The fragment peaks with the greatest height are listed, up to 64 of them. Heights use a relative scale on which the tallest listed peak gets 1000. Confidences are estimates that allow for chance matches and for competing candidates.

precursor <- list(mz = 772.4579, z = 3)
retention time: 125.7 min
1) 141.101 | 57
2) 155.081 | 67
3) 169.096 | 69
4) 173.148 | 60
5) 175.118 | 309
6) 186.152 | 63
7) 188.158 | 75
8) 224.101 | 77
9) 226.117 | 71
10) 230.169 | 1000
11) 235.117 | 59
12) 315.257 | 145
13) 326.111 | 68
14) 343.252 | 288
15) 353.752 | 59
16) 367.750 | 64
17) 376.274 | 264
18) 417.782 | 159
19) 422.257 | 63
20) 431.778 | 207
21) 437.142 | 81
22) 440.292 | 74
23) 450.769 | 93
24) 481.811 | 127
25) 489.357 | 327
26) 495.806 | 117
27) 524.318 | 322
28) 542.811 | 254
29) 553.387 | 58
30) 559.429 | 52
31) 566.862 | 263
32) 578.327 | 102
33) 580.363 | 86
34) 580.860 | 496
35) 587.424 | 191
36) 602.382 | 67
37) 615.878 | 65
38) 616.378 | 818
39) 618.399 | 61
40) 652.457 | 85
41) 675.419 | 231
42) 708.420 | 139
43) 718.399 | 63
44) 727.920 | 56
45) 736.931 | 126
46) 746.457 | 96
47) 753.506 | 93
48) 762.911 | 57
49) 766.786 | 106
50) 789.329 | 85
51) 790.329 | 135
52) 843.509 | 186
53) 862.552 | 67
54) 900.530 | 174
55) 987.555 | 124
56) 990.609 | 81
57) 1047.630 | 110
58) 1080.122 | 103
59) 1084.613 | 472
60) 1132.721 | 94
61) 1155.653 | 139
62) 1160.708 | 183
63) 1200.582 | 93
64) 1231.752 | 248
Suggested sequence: [TMT6plex]-K[TMT6plex]FQQGIAPSGPAGELK[TMT6plex] (99%)
Modified residues: a TMT 6/10/11-plex tag on the N-terminus, a TMT 6/10/11-plex tag on K1 and a TMT 6/10/11-plex tag on K16
Matched intensity: 72%
Bonds covered: 15 of 15
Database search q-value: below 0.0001
Taxon: Rattus norvegicus
Observed mass: 2314.352 Da
Interpreted peaks:
141.10 → internal AP-CO
155.08 → internal GP
169.10 → internal AP
226.12 → internal GPA
230.17 → tag ion
367.75 → b2 2+
376.27 → y1
422.26 → y6 2+
431.78 → b3 2+
450.77 → y7 2+
489.36 → y2
495.81 → b4 2+
524.32 → b5 2+
542.81 → y9 2+
559.43 → a1
578.33 → y10 2+
580.86 → b6 2+
587.42 → b1
616.38 → b7 2+
618.40 → y3
675.42 → y4
708.42 → b9 2+
718.40 → y13-H2O 2+
727.92 → b10-H2O 2+
736.93 → b10 2+
746.46 → y5
766.79 → p-NH3 3+
843.51 → y6
862.55 → b3
900.53 → y7
987.56 → y8
990.61 → b4
1047.63 → b5
1084.61 → y9
1132.72 → a6
1155.65 → y10
1160.71 → b6
1231.75 → b7

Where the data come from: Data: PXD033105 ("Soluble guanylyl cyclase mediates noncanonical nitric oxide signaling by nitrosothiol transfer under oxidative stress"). The study's record names Mus musculus and Rattus norvegicus. Proteolysis was carried out with trypsin. Run on Q Exactive HF.